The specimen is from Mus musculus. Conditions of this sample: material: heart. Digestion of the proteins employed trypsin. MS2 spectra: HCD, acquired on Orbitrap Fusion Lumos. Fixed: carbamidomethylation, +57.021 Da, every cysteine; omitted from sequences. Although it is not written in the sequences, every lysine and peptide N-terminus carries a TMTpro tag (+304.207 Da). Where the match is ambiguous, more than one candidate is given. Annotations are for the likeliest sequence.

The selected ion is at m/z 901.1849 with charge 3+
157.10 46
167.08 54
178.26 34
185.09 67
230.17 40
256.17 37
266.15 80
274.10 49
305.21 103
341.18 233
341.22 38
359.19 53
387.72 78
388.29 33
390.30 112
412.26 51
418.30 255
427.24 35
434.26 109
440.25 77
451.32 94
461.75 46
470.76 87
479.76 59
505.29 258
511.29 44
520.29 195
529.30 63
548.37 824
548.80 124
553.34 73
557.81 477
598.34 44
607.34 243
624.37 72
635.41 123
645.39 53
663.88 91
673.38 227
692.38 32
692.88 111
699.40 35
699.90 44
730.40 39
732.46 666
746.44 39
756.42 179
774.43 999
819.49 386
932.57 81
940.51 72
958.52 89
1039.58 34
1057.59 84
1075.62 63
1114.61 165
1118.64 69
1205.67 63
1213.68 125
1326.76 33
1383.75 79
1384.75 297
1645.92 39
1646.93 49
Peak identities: 157.10 [VG internal]; 167.08 [PS-18 internal]; 185.09 [PS internal]; 256.17 [VGV internal]; 274.10 [SGE internal]; 305.21 [tag ion]; 341.18 [APAT internal]; 341.22 [GVIA internal]; 434.26 [b1]; 440.25 [PSVGV internal]; 451.32 [y1]; 505.29 [b2]; 548.37 [y2]; 553.34 [PSVGVI internal]; 635.41 [y3]; 645.39 [a4]; 673.38 [b4]; 732.46 [y4]; 746.44 [a5]; 756.42 [b5-18]; 774.43 [b5]; 819.49 [y5]; 932.57 [y6]; 940.51 [b7-18]; 958.52 [b7]; 1039.58 [b8-18]; 1057.59 [b8]; 1114.61 [b9]; 1118.64 [y8]; 1205.67 [y9]; 1213.68 [b10]; 1326.76 [b11]
Plausible peptides: {"EAPATPSVGVIAVSGEISPSPK": "99%"}
Modifications: only the fixed ones
Calculated mass: 2700.5195 Da
Bond coverage: 17 of 21
Source protein: Nascent polypeptide-associated complex subunit alpha, muscle-specific form (Naca, P70670)
Taxon: Mus musculus
Neutral mass: 2700.533 Da
Order not fixed by the main ion series: P3-A4, P6-S7, A12-V13, G15-E16